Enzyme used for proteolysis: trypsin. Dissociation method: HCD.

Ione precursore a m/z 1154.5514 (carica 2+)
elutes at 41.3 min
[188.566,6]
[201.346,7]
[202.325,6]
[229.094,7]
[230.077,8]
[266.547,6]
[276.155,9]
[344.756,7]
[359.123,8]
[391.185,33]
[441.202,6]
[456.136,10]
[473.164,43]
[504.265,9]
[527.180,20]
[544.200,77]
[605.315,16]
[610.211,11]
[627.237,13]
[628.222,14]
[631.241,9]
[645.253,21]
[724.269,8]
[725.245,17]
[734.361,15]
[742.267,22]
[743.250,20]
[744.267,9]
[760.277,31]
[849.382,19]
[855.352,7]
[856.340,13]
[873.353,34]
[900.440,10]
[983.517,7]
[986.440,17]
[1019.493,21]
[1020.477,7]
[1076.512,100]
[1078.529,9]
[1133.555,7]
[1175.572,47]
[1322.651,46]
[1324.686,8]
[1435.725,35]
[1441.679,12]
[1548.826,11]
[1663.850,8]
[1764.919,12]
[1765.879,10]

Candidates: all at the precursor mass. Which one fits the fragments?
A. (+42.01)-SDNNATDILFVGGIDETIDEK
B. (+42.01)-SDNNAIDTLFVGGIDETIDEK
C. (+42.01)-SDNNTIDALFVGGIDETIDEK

A, sequence (+42.01)-SDNNATDILFVGGIDETIDEK. Count of matched b and y ions: 21 for A, 17 for B and 15 for C.

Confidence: 99%
Ions assigned: y2 at 276.155, y3 at 391.185, y4 at 504.265, y5 at 605.315, y6 at 734.361, y7 at 849.382, y9 at 1019.493, y10 at 1076.512, y11 at 1175.572, y12 at 1322.651, y13 at 1435.725, y14 at 1548.826, y15 at 1663.850, y16 at 1764.919, b3 at 359.123, b4 at 473.164, b5 at 544.200, b6 at 645.253, b7 at 760.277, b8 at 873.353, b9 at 986.440, b4-17 at 456.136, b5-17 at 527.180, b6-18 at 627.237, b6-17 at 628.222, b7-18 at 742.267, b7-17 at 743.250, b8-18 at 855.352, b8-17 at 856.340, b14-18 at 1441.679, NN internal at 229.094, DN internal at 230.077